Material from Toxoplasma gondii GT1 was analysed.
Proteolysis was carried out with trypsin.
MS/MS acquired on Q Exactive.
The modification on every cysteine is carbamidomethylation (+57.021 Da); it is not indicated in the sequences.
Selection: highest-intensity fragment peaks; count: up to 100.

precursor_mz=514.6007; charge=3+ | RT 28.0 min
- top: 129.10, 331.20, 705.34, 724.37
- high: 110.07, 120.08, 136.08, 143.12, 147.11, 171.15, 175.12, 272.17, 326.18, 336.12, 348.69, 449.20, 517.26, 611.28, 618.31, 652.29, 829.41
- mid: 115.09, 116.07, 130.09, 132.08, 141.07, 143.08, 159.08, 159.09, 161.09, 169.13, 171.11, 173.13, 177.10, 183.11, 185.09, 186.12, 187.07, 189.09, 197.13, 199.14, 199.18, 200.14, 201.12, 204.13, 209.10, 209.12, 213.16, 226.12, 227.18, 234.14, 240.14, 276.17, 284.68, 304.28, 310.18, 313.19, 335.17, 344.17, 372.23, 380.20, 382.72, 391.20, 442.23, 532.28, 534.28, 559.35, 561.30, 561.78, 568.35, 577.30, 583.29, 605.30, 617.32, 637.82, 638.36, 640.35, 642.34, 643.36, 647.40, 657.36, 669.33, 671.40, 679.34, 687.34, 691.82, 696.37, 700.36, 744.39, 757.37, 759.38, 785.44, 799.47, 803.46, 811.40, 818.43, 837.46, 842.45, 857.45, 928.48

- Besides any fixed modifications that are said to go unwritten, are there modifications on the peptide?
  No reportable modification.

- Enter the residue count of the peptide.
  14 residues long.

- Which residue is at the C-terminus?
  That is lysine (K).

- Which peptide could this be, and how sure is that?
  FKDGYLISTGEPSK
Confidence in the match: 0.99

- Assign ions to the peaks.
  imm F 120.08
y1-H2O 129.10
y1-NH3 130.09
imm Y 136.08
y1 147.11
y2 234.14
b2 276.17
y3-H2O 313.19
y3 331.20
int(DGY) 336.12
y7-H2O 2+ 344.17
b3 391.20
y4-H2O 442.23
int(DGYL) 449.20
y5 517.26
a5 583.29
b5 611.28
y6 618.31
a6 696.37
y7 705.34
b6 724.37
y8 818.43
b7 837.46

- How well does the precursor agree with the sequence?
  The m/z calculates to 514.5997, so the error is +1.9 ppm.

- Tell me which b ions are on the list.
  b2, b3, b5, b6 and b7.